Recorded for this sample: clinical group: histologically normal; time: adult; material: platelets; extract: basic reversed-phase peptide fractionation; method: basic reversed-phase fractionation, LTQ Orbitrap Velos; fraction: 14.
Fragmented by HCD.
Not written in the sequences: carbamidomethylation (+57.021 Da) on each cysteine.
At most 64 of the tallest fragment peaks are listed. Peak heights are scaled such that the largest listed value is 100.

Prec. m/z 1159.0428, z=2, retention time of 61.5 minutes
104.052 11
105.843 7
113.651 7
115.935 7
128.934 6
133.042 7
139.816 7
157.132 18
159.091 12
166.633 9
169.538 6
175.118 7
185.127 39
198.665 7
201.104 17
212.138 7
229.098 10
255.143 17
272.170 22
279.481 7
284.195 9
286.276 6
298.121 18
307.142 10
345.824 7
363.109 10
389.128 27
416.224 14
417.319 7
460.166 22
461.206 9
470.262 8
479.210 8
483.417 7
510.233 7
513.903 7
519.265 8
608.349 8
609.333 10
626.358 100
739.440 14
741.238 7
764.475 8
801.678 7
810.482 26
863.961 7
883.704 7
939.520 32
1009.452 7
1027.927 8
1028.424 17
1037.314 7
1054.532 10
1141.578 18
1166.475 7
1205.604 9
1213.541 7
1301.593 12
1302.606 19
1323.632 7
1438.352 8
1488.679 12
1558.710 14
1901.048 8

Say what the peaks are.
626.358 → y6
185.127 → b2
939.520 → y9
389.128 → internal PMC
810.482 → y8
272.170 → y2
460.166 → internal PMCA
157.132 → a2
1141.578 → y11
201.104 → internal PM-CO
255.143 → y2-NH3
1558.710 → y14
739.440 → y7
416.224 → y4
159.091 → immonium W
104.052 → immonium M
609.333 → y6-NH3
229.098 → internal PM
284.195 → b3
608.349 → y6-H2O
519.265 → y10-NH3²⁺
133.042 → immonium C(cam)
175.118 → y1

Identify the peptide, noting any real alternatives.
LAVSPMCAWCSDEALPLGSPR [very strong, 99%]

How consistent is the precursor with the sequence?
Referenced to the computed m/z of 1159.0423, the error is +0.4 ppm.